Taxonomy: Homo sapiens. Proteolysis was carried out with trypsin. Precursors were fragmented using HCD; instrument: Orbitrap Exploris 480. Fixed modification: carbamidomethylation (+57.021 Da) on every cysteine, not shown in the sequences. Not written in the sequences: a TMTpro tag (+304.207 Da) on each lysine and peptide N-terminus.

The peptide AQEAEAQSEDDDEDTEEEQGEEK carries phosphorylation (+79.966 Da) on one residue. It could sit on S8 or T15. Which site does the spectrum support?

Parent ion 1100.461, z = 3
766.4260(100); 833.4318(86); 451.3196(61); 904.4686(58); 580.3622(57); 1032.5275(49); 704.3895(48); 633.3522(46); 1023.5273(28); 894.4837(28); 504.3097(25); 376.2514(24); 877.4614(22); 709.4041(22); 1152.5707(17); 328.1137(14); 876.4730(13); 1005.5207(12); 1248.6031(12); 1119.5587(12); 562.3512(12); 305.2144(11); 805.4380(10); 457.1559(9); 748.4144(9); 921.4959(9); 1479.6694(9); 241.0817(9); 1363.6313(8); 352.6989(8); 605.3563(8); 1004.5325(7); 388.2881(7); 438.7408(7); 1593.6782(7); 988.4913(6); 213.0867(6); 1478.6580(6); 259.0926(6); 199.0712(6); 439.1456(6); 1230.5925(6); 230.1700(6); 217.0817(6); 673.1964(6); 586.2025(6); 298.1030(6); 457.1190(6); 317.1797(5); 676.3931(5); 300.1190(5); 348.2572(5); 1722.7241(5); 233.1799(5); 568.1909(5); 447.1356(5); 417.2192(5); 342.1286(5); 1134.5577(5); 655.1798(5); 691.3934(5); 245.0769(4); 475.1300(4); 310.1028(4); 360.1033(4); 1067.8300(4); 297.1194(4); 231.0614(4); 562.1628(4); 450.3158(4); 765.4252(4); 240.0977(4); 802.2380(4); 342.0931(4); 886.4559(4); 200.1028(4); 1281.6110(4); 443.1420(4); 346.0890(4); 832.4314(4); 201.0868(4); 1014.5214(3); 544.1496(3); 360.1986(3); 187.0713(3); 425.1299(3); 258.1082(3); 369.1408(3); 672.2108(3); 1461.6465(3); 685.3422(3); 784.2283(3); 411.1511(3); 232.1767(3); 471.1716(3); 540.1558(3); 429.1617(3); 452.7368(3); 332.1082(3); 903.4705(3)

T15 accounts for b8 at 1119.5587, b9 at 1248.6031 and b10 at 1363.6313, which S8 cannot do. The modified residue is T15: AQEAEAQSEDDDEDT(ph)EEEQGEEK.

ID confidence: 99%
Marked peaks:
187.0713 → int GE
199.0712 → int SE-H2O
200.1028 → int AQ
201.0868 → int EA
217.0817 → int SE
231.0614 → int DD
240.0977 → int QE-H2O
241.0817 → int EE-H2O
245.0769 → int ED
258.1082 → int QE
259.0926 → int EE
305.2144 → cleaved tag
332.1082 → int SED
342.0931 → int EDD-H2O
346.0890 → int DDD
348.2572 → a1
360.1033 → int EDD
376.2514 → b1
438.7408 → y5-H2O²⁺
447.1356 → int SEDD
451.3196 → y1
475.1300 → int EDDD
504.3097 → b2
562.3512 → y2-H2O
580.3622 → y2
605.3563 → a3
633.3522 → b3
676.3931 → a4
691.3934 → y3-H2O
704.3895 → b4
709.4041 → y3
748.4144 → y4-H2O
766.4260 → y4
805.4380 → a5
833.4318 → b5
876.4730 → y5-H2O
877.4614 → y5-NH3
886.4559 → b6-H2O
894.4837 → y5
904.4686 → b6
1004.5325 → a7
1005.5207 → y6-H2O
1014.5214 → b7-H2O
1023.5273 → y6
1032.5275 → b7
1119.5587 → b8
1134.5577 → y7-H2O
1152.5707 → y7
1230.5925 → b9-H2O
1248.6031 → b9
1281.6110 → y8
1363.6313 → b10
1478.6580 → b11
1479.6694 → y10-H3PO4
1593.6782 → b12
1722.7241 → b13